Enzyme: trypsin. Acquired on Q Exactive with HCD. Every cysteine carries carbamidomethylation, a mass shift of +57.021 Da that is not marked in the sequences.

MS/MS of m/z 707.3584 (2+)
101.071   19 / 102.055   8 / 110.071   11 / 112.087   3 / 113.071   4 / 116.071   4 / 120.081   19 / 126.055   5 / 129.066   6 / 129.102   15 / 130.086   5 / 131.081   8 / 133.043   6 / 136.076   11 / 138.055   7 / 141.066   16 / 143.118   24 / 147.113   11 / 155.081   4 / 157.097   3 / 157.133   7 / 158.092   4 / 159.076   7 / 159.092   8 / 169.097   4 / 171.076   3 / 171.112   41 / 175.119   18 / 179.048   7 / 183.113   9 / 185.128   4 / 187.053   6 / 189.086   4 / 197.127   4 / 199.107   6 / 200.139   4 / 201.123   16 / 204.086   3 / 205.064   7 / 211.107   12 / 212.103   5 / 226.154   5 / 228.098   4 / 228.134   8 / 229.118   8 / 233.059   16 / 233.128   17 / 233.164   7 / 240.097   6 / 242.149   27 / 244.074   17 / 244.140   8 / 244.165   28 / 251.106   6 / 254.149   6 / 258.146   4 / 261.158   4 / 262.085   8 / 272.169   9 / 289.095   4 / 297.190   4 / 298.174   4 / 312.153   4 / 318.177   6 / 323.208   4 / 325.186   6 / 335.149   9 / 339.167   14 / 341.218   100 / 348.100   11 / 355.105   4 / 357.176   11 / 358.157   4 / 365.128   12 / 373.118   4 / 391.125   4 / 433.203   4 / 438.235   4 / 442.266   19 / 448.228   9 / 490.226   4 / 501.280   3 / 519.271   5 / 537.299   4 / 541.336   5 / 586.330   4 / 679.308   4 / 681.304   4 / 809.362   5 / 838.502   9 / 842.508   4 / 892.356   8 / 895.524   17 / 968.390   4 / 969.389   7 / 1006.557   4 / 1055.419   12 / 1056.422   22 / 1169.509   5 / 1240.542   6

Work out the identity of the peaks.
147.113 → y1 +K
244.165 → y2 +P
341.218 → y3 +P
442.266 → y4 +T
541.336 → y5 +V
838.502 → y8 +PSI
895.524 → y9 +G
262.085 → b2 +TC
391.125 → b3 +E
129.102 → y1-H2O
130.086 → y1-NH3
226.154 → y2-H2O
323.208 → y3-H2O
1006.557 → y10-NH3
244.074 → b2-H2O
373.118 → b3-H2O
298.174 → PSI internal
101.071 → Imm-Q
102.055 → Imm-E
133.043 → Imm-C(cam)

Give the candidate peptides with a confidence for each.
TCEQGPSIVTPPK
Probability: 99%

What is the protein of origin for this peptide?
Insulin-like growth factor-binding protein 7 (IGFBP7, Q16270), residues 155 to 167.

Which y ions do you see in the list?
y1, y2, y3, y4, y5, y8 and y9.

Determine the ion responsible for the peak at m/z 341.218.
The peak at m/z 341.218 is the ion y3, which here means the last 3 residues (PPK), charge 1+.

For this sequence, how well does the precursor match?
theoretical_mz=707.3558; error=+3.7 ppm.